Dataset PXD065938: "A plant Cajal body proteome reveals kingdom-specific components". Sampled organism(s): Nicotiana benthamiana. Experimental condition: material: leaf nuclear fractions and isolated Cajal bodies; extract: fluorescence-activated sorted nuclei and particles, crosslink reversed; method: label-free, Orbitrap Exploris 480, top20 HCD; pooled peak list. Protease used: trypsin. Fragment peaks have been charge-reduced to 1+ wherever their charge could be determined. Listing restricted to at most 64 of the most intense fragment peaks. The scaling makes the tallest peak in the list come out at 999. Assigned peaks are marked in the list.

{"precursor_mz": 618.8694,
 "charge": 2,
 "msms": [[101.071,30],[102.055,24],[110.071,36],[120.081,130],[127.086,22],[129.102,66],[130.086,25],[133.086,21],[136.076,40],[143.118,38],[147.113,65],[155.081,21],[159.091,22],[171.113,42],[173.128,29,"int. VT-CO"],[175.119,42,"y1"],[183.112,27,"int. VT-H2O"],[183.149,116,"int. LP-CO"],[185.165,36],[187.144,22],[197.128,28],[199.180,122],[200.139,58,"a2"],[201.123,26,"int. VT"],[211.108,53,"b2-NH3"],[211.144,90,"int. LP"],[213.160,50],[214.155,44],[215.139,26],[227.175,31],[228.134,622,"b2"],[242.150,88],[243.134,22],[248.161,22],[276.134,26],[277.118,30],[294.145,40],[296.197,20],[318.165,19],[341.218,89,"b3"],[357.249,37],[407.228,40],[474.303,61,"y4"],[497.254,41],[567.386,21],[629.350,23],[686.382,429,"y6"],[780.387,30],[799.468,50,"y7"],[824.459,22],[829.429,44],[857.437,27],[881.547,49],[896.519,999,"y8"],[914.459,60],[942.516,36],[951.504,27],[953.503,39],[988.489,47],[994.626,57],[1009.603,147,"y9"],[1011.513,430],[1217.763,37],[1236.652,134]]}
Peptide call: INLPIPDVVTR (0.99)
Modified residues: none; Elemental formula: C56H97N15O16; Monoisotopic mass: 1235.7238 Da; Intensity explained: 54%; Bonds covered: 6 of 10; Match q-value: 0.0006